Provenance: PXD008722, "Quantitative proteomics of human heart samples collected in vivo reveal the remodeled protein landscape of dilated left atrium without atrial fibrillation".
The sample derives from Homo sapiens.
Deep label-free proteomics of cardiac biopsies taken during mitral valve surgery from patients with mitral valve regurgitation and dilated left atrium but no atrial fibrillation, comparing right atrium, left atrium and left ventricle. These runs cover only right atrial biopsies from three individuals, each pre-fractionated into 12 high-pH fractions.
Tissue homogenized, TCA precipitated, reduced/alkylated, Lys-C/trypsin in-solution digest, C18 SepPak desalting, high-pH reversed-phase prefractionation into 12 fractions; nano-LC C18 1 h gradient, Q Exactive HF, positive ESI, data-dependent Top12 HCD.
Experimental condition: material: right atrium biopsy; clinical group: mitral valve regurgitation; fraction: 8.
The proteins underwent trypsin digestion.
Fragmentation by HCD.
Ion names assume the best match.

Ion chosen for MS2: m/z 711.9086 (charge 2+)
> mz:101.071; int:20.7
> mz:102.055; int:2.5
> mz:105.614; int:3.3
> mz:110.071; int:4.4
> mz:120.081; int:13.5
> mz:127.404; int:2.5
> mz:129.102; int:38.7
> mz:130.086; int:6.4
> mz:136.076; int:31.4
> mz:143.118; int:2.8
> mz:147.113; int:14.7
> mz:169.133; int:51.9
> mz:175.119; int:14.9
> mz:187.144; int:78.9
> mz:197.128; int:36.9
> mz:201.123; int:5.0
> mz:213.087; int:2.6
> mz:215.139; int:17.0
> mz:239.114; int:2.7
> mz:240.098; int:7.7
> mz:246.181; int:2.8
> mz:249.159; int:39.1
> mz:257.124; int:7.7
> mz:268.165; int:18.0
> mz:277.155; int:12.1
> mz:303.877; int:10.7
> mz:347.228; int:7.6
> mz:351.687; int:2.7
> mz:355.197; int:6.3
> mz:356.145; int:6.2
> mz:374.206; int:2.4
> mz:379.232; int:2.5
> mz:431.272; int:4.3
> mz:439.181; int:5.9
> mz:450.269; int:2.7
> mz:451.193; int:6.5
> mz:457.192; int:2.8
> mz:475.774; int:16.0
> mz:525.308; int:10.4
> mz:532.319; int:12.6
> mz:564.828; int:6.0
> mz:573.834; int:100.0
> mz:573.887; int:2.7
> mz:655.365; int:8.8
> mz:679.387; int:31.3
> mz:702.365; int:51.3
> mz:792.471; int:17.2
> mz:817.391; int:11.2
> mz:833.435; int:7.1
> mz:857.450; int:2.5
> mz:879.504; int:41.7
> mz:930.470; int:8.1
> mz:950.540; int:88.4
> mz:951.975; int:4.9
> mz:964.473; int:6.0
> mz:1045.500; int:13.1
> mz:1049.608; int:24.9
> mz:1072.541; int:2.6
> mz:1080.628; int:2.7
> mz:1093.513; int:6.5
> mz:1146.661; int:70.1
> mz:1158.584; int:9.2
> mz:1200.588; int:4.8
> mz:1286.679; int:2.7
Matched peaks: 573.834 (y10++) | 950.540 (y8) | 1146.661 (y10) | 169.133 (int(PV-CO)) | 879.504 (y7) | 249.159 (a2) | 197.128 (int(PV)) | 136.076 (immonium Y) | 679.387 (y5) | 1049.608 (y9) | 101.071 (immonium Q) | 268.165 (int(PVA)) | 792.471 (y6) | 475.774 (y8++) | 175.119 (y1) | 120.081 (immonium F) | 532.319 (y4) | 277.155 (b2) | 525.308 (y9++) | 655.365 (y11++) | 355.197 (int(PVAS)) | 564.828 (y10-H2O++) | 201.123 (int(SL)) | 431.272 (y3) | 374.206 (b3)
Peptide: LYPVASLFTQKR
Match probability: 0.99
Theoretical neutral mass: 1421.8031 Da
Backbone bonds with an ion: 10 of 11
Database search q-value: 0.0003
Protein: Pyruvate dehydrogenase phosphatase regulatory subunit, mitochondrial (PDPR, Q8NCN5)
Stretches of unproven order: Q10-K11